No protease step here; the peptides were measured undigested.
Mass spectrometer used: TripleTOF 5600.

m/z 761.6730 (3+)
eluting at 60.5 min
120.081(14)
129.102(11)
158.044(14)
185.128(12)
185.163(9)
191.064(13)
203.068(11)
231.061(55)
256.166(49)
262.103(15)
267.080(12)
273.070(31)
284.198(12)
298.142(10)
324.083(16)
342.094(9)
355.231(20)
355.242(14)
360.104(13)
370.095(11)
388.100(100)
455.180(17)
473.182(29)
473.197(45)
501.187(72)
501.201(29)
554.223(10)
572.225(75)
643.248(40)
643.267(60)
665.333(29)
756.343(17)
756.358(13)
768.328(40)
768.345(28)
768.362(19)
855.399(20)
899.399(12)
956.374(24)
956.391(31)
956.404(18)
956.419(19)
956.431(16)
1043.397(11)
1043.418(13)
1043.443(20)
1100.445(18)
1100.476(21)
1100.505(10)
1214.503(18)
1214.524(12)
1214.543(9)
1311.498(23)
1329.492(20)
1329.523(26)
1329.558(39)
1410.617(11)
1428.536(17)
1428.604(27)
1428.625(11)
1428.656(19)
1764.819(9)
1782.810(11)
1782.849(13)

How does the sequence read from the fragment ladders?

For precursor m/z 761.6730 and charge 3+: neutral mass 2281.997 Da.

Series: y; read from: C-terminus; start: water plus a proton (19.018):
y2 191.064: +172.046 = possibly D + G (order not shown)
y3 262.103: +71.039 = A
y 665.333: +403.230 = a stretch that the mass alone does not identify
y 768.328: +102.995 = C
y 956.391: +188.063 = possibly G + M, or S + T (order not shown)
y 1043.418: +87.027 = S
y 1100.445: +57.027 = G
y 1214.503: +114.058 = N
y 1329.523: +115.020 = D
y 1428.604: +99.081 = V
Last y ion to MH+: 854.40 = a stretch that the mass alone does not identify

Take a proton (1.007) as the start and read the b series from the N-terminus:
b1 158.044: +157.037 = D with the terminal +42.01
b2 273.070: +115.026 = D
b3 388.100: +115.030 = D
b4 501.187: +113.087 = L/I
b5 572.225: +71.038 = A
b6 643.248: +71.023 = A
b7 756.343: +113.095 = L/I
b8 855.399: +99.056 = V

So far the sequence reads [Acetyl]-DDDLAALVVDNGS<gap 188.063>C<gap 403.230>A<gap 172.046>, with masses in place of the unread parts. L = Leu or Ile.

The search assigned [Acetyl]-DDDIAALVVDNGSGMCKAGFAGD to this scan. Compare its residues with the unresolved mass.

188.063 Da is GM, whose residues add up to 188.062.
403.230 Da is KAGF, whose residues add up to 403.222.
172.046 Da is GD, whose residues add up to 172.048.
Peptide mass: 2281.983 Da (calculated).

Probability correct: 99%
Fragment assignments:
mz,ion
120.081,immonium F
158.044,b1
185.128,int. IA
191.064,y2
203.068,int. DD-CO
231.061,int. DD
256.166,int. IAA
262.103,y3
273.070,b2
284.198,int. ALV
355.231,int. AALV
360.104,a3
370.095,b3-H2O
388.100,b3
473.182,a4
501.187,b4
554.223,b5-H2O
572.225,b5
643.248,b6
665.333,y7
756.343,b7
768.328,y8
855.399,b8
899.399,y9
956.391,y10
1043.418,y11
1100.445,y12
1214.503,y13
1311.498,y14-H2O
1329.523,y14
1410.617,y15-H2O
1428.604,y15
1764.819,y19-H2O
1782.810,y19